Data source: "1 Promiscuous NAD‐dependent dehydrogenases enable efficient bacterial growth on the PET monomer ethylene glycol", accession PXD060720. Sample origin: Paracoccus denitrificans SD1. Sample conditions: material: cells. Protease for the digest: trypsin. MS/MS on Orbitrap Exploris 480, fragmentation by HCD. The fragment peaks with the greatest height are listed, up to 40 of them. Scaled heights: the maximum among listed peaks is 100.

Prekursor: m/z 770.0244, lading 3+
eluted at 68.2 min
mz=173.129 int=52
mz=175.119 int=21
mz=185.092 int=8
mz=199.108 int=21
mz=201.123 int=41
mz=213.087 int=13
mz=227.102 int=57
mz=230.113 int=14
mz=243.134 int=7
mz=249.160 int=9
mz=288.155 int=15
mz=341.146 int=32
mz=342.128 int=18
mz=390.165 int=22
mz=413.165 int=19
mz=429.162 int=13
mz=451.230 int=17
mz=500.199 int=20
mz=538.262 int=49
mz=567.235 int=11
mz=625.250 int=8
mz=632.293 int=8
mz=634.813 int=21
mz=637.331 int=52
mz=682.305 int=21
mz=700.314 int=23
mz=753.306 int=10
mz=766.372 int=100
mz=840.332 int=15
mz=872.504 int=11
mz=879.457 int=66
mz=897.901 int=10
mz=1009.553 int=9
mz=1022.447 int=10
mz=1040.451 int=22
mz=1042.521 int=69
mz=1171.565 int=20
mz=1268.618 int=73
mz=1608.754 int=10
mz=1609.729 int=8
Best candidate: TVSPEDAPDQPEYIEVSFER
Reliability: secure
Not ruled out: -
Precursor error: -1.3 ppm; Matched intensity: 89%; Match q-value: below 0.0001; Taxon: Paracoccus denitrificans; Precursor neutral mass: 2307.051 Da
Fragment annotation: [(766.372, "y6+"), (1268.618, "y10+"), (1042.521, "y8+"), (879.457, "y7+"), (227.102, "int. PE"), (173.129, "a2+"), (637.331, "y5+"), (538.262, "y4+"), (201.123, "b2+"), (341.146, "int. PDQ"), (700.314, "b7+"), (1040.451, "b10+"), (390.165, "int. PEY"), (199.108, "int. PE-CO"), (682.305, "b7-H2O+"), (634.813, "y10++"), (175.119, "y1+"), (1171.565, "y9+"), (413.165, "int. PEDA"), (342.128, "int. PED"), (451.230, "y3+"), (288.155, "b3+"), (213.087, "int. PD"), (429.162, "int. SPED"), (1022.447, "b10-H2O+"), (1608.754, "y13+"), (625.250, "int. PEDAPD"), (185.092, "int. SP"), (632.293, "int. PEYIE"), (243.134, "int. IE")]